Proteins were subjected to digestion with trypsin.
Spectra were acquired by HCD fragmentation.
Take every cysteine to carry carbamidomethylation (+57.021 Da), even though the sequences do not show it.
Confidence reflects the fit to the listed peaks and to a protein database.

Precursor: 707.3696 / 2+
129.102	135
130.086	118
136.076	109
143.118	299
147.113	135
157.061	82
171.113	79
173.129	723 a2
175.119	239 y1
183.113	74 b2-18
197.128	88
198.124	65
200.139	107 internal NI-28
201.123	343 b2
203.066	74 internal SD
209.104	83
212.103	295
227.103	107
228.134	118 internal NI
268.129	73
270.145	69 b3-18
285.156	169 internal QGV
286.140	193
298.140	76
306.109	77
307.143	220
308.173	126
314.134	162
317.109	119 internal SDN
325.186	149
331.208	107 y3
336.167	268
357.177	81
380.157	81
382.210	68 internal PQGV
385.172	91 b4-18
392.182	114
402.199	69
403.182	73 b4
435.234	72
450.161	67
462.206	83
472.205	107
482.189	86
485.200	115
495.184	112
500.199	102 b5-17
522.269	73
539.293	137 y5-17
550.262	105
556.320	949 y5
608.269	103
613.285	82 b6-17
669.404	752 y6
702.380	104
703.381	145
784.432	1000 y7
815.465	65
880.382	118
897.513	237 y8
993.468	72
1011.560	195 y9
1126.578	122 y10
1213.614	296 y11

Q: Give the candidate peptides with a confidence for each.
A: SLSDNIN(+0.98)LPQGVR [99%]

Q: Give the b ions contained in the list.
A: b2 and b4.

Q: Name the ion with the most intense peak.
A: m/z 784.432 is identified as y7, representing the last 7 residues (NLPQGVR), charge 1+.

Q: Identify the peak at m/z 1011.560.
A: Peak at m/z 1011.560, assigned y9: the last 9 residues (NINLPQGVR), charge 1+.